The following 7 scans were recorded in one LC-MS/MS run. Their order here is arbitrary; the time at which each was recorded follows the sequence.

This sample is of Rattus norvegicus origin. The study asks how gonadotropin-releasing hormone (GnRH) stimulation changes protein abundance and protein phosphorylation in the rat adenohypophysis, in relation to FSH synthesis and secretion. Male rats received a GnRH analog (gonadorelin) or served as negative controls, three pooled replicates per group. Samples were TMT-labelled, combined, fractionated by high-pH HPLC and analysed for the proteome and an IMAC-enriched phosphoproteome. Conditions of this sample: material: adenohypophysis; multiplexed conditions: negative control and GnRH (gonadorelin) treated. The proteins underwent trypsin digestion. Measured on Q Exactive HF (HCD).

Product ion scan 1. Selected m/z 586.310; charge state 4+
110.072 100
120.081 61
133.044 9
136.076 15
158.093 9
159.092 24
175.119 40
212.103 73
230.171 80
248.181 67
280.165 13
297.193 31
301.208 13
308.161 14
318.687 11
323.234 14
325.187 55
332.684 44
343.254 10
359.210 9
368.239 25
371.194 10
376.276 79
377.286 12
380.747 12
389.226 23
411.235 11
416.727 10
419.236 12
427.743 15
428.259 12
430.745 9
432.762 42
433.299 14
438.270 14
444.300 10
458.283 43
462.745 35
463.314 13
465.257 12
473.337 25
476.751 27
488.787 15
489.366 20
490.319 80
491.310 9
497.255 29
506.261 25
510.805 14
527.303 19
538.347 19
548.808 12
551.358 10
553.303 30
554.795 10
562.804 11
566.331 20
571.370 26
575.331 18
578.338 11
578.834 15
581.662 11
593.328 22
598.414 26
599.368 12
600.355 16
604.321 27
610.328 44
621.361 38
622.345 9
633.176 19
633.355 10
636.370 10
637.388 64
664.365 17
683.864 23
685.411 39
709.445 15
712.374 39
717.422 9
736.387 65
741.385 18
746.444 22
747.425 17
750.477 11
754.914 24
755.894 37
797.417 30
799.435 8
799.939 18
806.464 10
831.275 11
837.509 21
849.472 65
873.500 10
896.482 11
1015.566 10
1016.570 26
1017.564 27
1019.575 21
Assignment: (+229.16)-IDINM(+15.99)SGFNETDDLK(+229.16)R
How sure: confident, 99%
Fragment ions:
120.081 → Imm-F
158.093 → y1-NH3
175.119 → y1
230.171 → whole tag
323.234 → y3 2+
343.254 → b1
380.747 → y4 2+
458.283 → b2
488.787 → y6 2+
553.303 → y7 2+
571.370 → b3
610.328 → y8 2+
683.864 → y9 2+
685.411 → b4
712.374 → y10 2+
755.894 → y11 2+
tR = 38.9 min

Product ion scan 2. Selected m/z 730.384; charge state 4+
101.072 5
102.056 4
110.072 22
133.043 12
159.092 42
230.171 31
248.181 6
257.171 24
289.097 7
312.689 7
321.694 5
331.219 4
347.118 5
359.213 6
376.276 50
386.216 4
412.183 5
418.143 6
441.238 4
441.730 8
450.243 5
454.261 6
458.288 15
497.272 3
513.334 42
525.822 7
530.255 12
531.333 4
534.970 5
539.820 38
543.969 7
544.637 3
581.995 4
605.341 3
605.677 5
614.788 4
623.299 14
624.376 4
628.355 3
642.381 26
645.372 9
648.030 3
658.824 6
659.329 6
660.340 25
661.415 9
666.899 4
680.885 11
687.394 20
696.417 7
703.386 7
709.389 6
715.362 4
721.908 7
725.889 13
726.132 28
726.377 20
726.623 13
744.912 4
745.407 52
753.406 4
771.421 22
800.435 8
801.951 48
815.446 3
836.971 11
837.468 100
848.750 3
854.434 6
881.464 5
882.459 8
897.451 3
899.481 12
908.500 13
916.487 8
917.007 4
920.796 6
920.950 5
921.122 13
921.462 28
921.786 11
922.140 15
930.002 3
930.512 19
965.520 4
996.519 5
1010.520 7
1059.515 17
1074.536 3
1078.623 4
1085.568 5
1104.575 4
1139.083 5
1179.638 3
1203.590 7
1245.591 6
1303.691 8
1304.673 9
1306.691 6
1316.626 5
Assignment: (+229.16)-EAQK(+229.16)YPNAELAWC(+57.02)QEEHK(+229.16)
How sure: confident, 99%
Fragment ions:
101.072 → Imm-Q
102.056 → Imm-E
110.072 → Imm-H
133.043 → Imm-C(cam)
159.092 → Imm-W
230.171 → whole tag
257.171 → y2 2+
289.097 → internal C(+57.02)Q
312.689 → y3-H2O 2+
321.694 → y3 2+
331.219 → a1
347.118 → internal WC(+57.02)
359.213 → b1
376.276 → y1
386.216 → y4 2+
412.183 → internal PNAE
441.238 → y5-H2O 2+
441.730 → y5-NH3 2+
450.243 → y5 2+
458.288 → b4 2+
513.334 → y2
530.255 → y6 2+
539.820 → b5 2+
614.788 → y7-NH3 2+
623.299 → y7 2+
624.376 → y3-H2O
642.381 → y3
645.372 → b7 2+
658.824 → y8 2+
659.329 → y8 2+ isotope
680.885 → b8 2+
715.362 → y9 2+
725.889 → prec-H2O 4+
726.132 → prec-NH3 4+
726.377 → prec-NH3 4+ isotope
726.623 → prec-NH3 4+ 2nd isotope
745.407 → b9 2+
753.406 → y4-H2O
771.421 → y4
801.951 → b10 2+
837.468 → b11 2+
881.464 → y5-H2O
882.459 → y5-NH3
899.481 → y5
920.950 → y13 2+
930.512 → b12 2+
1010.520 → b13 2+
1059.515 → y6
1078.623 → b5
1139.083 → b15 2+
1203.590 → b16 2+
1245.591 → y7
1316.626 → y8
tR = 33.1 min

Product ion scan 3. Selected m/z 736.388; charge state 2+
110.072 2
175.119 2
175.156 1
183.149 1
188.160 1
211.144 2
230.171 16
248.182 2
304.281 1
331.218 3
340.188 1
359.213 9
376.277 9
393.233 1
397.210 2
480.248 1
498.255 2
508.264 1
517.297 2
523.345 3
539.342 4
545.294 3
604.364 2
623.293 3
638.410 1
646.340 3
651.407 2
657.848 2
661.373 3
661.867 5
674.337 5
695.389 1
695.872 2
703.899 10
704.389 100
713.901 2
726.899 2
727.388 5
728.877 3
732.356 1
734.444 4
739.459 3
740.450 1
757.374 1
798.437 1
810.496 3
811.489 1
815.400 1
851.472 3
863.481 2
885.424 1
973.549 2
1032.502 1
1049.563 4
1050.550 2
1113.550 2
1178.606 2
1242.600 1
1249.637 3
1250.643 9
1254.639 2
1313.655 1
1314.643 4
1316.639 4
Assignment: (+229.16)-EWEM(+15.99)QFK(+229.16)
How sure: confident, 99%
Fragment ions:
230.171 → whole tag
331.218 → a1
359.213 → b1
376.277 → y1
517.297 → a2
523.345 → y2
545.294 → b2
646.340 → a3
651.407 → y3
674.337 → b3
704.389 → prec-CH4SO 2+
727.388 → prec-H2O 2+
734.444 → y4-CH4SO
757.374 → b4-CH4SO
798.437 → y4
863.481 → y5-CH4SO
1032.502 → b6-CH4SO
1049.563 → y6-CH4SO
tR = 36.2 min

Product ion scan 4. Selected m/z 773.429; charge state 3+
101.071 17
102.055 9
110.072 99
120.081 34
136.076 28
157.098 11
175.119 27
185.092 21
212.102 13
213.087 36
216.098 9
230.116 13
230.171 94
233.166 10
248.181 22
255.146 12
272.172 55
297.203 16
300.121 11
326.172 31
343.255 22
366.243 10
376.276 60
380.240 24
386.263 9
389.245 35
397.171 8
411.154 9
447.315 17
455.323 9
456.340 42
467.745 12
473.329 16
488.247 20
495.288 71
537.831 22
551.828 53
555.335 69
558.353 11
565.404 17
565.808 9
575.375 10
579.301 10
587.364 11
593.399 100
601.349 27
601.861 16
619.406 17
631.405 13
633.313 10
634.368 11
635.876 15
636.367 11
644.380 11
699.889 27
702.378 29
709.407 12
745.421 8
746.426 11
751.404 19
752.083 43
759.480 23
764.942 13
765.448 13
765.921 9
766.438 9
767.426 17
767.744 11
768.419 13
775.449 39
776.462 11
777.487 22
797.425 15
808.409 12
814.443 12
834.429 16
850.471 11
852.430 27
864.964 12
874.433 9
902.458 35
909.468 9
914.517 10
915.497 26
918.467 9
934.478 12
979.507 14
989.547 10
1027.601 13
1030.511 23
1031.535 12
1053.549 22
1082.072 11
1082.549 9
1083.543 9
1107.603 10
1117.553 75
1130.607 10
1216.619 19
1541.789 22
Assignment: (+229.16)-LLHPSPDLVSQEATLSEPR
How sure: confident, 99%
Fragment ions:
101.071 → Imm-Q
102.055 → Imm-E
110.072 → Imm-H
157.098 → internal PS-CO
175.119 → y1
185.092 → internal PS
213.087 → internal PD
216.098 → internal SQ
230.171 → whole tag
255.146 → y2-NH3
272.172 → y2
297.203 → b3 2+
300.121 → internal SPD
326.172 → internal PDL
343.255 → b1
380.240 → b5-H2O 2+
389.245 → b5 2+
397.171 → internal PSPD
456.340 → b2
488.247 → y4
495.288 → b7 2+
551.828 → b8 2+
565.404 → a3
593.399 → b3
635.876 → b10-H2O 2+
702.378 → y6
759.480 → b5-H2O
767.426 → prec-H2O 3+
767.744 → prec-NH3 3+
777.487 → b5
850.471 → b14-H2O 2+
902.458 → y8
979.507 → y18-H2O 2+
1030.511 → y9
1117.553 → y10
1216.619 → y11
1541.789 → y14
tR = 42.0 min

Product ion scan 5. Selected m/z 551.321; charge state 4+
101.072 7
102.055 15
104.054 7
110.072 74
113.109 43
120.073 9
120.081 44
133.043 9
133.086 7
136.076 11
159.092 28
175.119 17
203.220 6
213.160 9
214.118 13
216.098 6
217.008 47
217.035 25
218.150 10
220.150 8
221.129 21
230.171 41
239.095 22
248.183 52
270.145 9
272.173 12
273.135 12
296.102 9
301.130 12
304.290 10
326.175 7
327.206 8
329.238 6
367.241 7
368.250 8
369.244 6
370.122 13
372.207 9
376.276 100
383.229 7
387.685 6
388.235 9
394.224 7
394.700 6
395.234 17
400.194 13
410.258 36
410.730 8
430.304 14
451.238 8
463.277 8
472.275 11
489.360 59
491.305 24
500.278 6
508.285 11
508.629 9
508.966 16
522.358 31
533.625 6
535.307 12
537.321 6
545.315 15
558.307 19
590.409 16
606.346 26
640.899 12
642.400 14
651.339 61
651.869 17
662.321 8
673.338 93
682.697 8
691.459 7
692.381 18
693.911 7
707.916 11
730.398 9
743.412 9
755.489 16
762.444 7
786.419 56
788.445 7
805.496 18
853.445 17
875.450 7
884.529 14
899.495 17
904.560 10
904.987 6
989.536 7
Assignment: (+229.16)-VNDDIIVNWVNTTLK(+229.16)
How sure: confident, 99%
Fragment ions:
159.092 → Imm-W
230.171 → whole tag
329.238 → b1
376.276 → y1
489.360 → y2
537.321 → y7-NH3 2+
558.307 → b3
590.409 → y3
673.338 → b4
691.459 → y4
786.419 → b5
805.496 → y5
899.495 → b6
904.560 → y6
tR = 53.9 min

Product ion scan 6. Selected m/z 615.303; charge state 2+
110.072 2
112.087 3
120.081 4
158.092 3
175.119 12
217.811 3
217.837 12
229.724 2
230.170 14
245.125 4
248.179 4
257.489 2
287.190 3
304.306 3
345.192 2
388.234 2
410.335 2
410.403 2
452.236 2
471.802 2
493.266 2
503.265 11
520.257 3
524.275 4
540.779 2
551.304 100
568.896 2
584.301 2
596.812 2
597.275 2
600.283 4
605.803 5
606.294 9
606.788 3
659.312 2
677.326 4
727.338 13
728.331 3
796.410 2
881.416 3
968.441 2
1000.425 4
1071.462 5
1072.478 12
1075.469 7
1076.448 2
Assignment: (+229.16)-SADSSFGSSR
How sure: confident, 99%
Fragment ions:
112.087 → Imm-R-NH3
120.081 → Imm-F
158.092 → y1-NH3
175.119 → y1
230.170 → whole tag
245.125 → y2-NH3
388.234 → b2
503.265 → b3
606.294 → prec-H2O 2+
606.788 → prec-NH3 2+
659.312 → b5-H2O
677.326 → b5
727.338 → y7
881.416 → b7
968.441 → b8
tR = 13.2 min

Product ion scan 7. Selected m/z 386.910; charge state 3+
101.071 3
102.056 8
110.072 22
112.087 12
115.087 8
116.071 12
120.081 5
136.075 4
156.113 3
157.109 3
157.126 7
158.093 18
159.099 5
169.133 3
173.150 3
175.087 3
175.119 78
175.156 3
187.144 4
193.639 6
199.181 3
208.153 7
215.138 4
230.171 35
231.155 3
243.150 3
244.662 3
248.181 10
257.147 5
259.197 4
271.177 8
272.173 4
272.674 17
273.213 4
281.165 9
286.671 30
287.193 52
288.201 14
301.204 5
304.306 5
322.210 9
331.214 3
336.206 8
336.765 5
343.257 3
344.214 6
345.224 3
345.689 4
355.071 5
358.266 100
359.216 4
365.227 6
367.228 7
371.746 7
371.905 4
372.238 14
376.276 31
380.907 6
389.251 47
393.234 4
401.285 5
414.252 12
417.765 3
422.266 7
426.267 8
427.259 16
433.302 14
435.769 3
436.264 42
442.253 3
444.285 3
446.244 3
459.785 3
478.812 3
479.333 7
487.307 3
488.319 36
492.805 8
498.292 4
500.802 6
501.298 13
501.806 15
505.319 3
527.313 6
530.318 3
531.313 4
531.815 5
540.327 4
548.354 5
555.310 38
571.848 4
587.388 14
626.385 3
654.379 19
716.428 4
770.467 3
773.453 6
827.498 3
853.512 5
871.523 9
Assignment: (+229.16)-RGEVVTIR
How sure: confident, 99%
Fragment ions:
102.056 → Imm-E
112.087 → Imm-R-NH3
157.109 → y1-H2O
158.093 → y1-NH3
175.119 → y1
193.639 → b1 2+
230.171 → whole tag
244.662 → y4 2+
271.177 → y2-NH3
286.671 → b3 2+
288.201 → y2
336.206 → b4 2+
380.907 → prec-H2O 3+
389.251 → y3
426.267 → b2-NH3
427.259 → b6-H2O 2+
436.264 → b6 2+
488.319 → y4
492.805 → b7 2+
555.310 → b3-NH3
587.388 → y5
654.379 → b4-NH3
716.428 → y6
770.467 → b5
773.453 → y7
853.512 → b6-H2O
871.523 → b6
tR = 16.5 min